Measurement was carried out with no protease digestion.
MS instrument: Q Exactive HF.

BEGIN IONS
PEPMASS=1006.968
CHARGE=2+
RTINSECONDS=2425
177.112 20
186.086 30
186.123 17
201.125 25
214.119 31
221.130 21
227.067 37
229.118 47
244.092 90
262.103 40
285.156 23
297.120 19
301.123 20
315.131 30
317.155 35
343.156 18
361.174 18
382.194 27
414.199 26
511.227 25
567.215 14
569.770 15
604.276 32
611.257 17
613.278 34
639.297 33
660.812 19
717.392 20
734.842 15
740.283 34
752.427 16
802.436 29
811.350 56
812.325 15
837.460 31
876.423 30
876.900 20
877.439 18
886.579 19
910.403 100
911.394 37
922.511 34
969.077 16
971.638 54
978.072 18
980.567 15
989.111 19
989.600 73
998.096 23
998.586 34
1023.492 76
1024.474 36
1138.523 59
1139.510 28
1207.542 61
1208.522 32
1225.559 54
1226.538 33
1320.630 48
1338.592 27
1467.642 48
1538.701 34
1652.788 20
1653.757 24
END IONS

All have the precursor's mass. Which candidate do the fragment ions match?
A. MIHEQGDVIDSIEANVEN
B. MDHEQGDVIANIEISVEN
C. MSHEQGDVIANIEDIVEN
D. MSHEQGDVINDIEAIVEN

Select A (MIHEQGDVIDSIEANVEN). Matching b and y ions: 15 for A, 4 for B, 4 for C and 4 for D.

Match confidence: 99%
Marked peaks: internal QG = 186.086, internal NV-CO = 186.123, internal SI = 201.125, internal NV = 214.119, internal ID = 229.118, y(2)-H2O+ = 244.092, y(2)+ = 262.103, internal ANV = 285.156, internal EQG-H2O = 297.120, internal EQG = 315.131, y(3)-H2O+ = 343.156, y(3)+ = 361.174, b(3)+ = 382.194, internal EANV = 414.199, b(4)+ = 511.227, b(10)++ = 569.770, b(11)-H2O++ = 604.276, b(11)++ = 613.278, b(5)+ = 639.297, b(12)-H2O++ = 660.812, b(7)+ = 811.350, b(16)++ = 876.423, b(8)+ = 910.403, b(9)+ = 1023.492, b(10)+ = 1138.523, b(11)-H2O+ = 1207.542, b(11)-NH3+ = 1208.522, b(11)+ = 1225.559, b(12)-H2O+ = 1320.630, b(14)+ = 1538.701, b(15)+ = 1652.788